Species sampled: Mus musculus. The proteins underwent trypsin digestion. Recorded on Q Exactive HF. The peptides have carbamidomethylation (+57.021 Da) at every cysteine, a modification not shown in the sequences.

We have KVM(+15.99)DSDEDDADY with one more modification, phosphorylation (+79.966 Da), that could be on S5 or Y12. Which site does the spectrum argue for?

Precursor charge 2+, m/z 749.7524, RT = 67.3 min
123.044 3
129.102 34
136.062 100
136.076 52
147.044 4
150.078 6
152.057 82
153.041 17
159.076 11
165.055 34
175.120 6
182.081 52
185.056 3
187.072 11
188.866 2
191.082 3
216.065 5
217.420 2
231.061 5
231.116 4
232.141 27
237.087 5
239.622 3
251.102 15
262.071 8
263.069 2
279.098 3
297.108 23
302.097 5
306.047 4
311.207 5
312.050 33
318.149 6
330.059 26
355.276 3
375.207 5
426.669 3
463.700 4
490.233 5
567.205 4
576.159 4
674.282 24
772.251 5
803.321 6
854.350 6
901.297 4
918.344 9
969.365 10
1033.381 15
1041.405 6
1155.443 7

y1+ at 182.081, y2+ at 297.108 and b6+ at 772.251 can be matched with the modification on S5, but not with it on Y12. The site is S5: KVM(+15.99)DS(+79.97)DEDDADY.

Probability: 0.99
Marked peaks: {"y1+": 182.081, "y2+": 297.108, "b3+": 375.207, "b4+": 490.233, "b6+": 772.251, "b7+": 901.297, "y2-H2O+": 279.098, "b3-CH4SO+": 311.207, "b6-H3PO4+": 674.282, "b7-H3PO4+": 803.321, "b8-H3PO4+": 918.344, "b9-H3PO4+": 1033.381, "internal-DDA": 302.097, "immonium Y": 136.076}